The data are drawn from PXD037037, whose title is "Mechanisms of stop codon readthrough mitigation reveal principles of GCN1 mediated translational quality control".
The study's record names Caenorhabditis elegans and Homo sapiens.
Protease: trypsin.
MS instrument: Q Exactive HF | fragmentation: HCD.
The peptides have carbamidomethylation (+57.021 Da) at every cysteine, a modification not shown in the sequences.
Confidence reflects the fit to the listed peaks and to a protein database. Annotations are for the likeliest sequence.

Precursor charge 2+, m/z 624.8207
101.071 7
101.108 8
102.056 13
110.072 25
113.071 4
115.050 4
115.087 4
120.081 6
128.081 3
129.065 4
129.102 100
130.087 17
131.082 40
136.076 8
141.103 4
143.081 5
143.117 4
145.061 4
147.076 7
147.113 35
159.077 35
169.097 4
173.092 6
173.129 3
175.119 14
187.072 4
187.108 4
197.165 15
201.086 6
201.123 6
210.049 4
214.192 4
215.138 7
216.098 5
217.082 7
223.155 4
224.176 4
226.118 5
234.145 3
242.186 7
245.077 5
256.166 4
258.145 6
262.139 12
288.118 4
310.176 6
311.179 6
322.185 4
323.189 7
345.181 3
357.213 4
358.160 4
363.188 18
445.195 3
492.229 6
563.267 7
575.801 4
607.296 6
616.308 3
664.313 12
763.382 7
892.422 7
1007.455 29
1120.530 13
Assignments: 147.113 = y(1) | 262.139 = y(2) | 363.188 = y(3) | 492.229 = y(4) | 563.267 = y(5) | 664.313 = y(6) | 763.382 = y(7) | 892.422 = y(8) | 1007.455 = y(9) | 1120.530 = y(10) | 242.186 = b(2) | 357.213 = b(3) | 129.102 = y(1)-H2O | 130.087 = y(1)-NH3 | 345.181 = y(3)-H2O | 224.176 = b(2)-H2O | 101.108 = a(1) | 214.192 = a(2) | 616.308 = precursor-NH3++ | 358.160 = internal IDE | 445.195 = internal DEVT | 102.056 = imm. E
Candidate: KIDEVTAETDK
ID confidence: high
Modifications: none | Molecular formula: C52H89N13O22 | Calculated monoisotopic mass: 1247.6245 Da | Mass error: +1.9 ppm | Matched intensity: 51% | Protein match: SAP domain-containing protein (CELE_Y53G8AR.6, Q9N3G0) | Position in protein: 115-125 | Precursor neutral mass: 1247.627 Da | Order not shown by the fragments: none